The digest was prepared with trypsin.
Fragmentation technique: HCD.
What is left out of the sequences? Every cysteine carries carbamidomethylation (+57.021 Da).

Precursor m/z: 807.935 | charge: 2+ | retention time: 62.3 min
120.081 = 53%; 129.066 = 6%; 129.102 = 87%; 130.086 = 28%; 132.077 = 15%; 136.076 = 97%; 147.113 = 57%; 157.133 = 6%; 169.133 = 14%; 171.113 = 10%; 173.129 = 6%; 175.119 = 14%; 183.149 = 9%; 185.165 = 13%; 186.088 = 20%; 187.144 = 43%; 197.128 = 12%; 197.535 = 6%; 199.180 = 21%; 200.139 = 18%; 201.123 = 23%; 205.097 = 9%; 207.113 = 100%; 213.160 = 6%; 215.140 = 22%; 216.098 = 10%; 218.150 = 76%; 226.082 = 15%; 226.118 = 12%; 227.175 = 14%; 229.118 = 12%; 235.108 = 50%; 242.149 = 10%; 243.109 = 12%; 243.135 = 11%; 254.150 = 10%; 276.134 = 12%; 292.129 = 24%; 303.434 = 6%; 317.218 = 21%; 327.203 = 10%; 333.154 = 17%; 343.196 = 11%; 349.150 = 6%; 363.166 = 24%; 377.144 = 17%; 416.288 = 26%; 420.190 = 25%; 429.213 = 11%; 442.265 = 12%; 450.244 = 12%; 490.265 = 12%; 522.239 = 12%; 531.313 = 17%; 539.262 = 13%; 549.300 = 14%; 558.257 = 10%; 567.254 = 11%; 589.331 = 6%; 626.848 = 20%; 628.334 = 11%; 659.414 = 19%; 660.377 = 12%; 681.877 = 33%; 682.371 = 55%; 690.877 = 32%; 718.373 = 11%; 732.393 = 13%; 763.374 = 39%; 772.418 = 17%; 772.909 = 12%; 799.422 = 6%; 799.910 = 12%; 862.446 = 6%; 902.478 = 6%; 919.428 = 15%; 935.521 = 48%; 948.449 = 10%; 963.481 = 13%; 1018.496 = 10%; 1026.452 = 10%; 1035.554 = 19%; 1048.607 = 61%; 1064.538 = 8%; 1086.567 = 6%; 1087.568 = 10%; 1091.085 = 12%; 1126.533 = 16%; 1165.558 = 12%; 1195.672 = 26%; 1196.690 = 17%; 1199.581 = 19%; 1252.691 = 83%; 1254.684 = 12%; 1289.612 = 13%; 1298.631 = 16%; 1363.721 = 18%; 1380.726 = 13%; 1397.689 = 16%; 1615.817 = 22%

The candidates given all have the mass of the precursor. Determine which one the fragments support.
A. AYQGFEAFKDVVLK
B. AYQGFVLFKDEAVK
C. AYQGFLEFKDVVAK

C: AYQGFLEFKDVVAK. How many b and y ions match? 12 for A, 14 for B and 21 for C.

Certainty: 90%
Labelled peaks: 147.113 y1, 218.150 y2, 317.218 y3, 416.288 y4, 531.313 y5, 659.414 y6, 935.521 y8, 1048.607 y9, 1195.672 y10, 1252.691 y11, 626.848 y11²⁺, 1380.726 y12, 690.877 y12²⁺, 772.418 y13²⁺, 235.108 b2, 363.166 b3, 420.190 b4, 567.254 b5, 1199.581 b10, 1298.631 b11, 1397.689 b12, 129.102 y1-H2O, 130.086 y1-NH3, 200.139 y2-H2O, 201.123 y2-NH3, 589.331 y10-H2O²⁺, 1363.721 y12-NH3, 681.877 y12-H2O²⁺, 682.371 y12-NH3²⁺, 207.113 a2, 539.262 a5, 799.422 p-NH3²⁺, 171.113 internal VA, 186.088 internal QG, 205.097 internal GF, 215.140 internal LE-CO, 243.135 internal LE, 292.129 internal YQ, 333.154 internal QGF, 343.196 internal KDV, 349.150 internal YQG, 442.265 internal KDVV, 490.265 internal FKDV, 120.081 Imm-F, 136.076 Imm-Y